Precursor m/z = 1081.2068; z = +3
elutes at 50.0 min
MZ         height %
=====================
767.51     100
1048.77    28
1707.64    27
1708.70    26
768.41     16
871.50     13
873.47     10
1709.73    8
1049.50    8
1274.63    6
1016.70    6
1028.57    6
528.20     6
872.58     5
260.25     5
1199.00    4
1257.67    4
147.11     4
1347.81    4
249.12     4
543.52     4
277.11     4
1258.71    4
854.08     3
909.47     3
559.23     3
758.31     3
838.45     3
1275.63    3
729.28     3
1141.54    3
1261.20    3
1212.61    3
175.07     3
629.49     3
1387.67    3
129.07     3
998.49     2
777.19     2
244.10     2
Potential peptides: {"AGQRVNVIASGDGFSANAEGQALNNAAVAQNAR": 0.90}
Modifications: none
Theoretical neutral mass: 3240.5984 Da
Explained intensity: 8%
Neutral mass: 3240.599 Da
Residues whose order the peaks leave open: A1-G2, Q3-I8, S10-Q21, N24-A26, A27-V28, A29-A32
What each peak is: {"b2": 129.07, "y1": 175.07, "y5": 559.23, "y7": 729.28, "b8": 838.45, "b9": 909.47, "y10": 1028.57, "y11": 1141.54, "y12": 1212.61}

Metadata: The protease used was trypsin. The measurements used Orbitrap Fusion as the mass spectrometer and HCD for fragmentation. Fragment m/z values are accurate only to about 0.5.